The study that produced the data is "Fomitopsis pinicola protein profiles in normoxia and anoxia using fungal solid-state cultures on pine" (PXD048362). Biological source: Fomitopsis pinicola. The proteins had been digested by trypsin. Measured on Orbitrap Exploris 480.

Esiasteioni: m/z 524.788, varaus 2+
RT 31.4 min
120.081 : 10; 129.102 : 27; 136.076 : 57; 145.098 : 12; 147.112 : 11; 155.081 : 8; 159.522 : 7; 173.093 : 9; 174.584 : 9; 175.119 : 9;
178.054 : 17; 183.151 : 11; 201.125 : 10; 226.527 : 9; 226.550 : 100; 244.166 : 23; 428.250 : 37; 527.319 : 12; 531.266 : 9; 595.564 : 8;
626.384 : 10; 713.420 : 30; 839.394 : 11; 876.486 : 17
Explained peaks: 147.112 -> y1, 244.166 -> y2, 428.250 -> y4, 527.319 -> y5, 626.384 -> y6, 713.420 -> y7, 876.486 -> y8, 173.093 -> b2, 129.102 -> y1-H2O, 155.081 -> b2-H2O, 145.098 -> a2, 136.076 -> immonium Y
Rank 1: ATYSVVPSPK [99%]
Theoretical neutral mass: 1047.5601 Da
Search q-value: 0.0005
Measured neutral mass: 1047.561 Da
Specificity: one end was not made by the enzyme
Order not shown by the fragments: A1-T2, P7-S8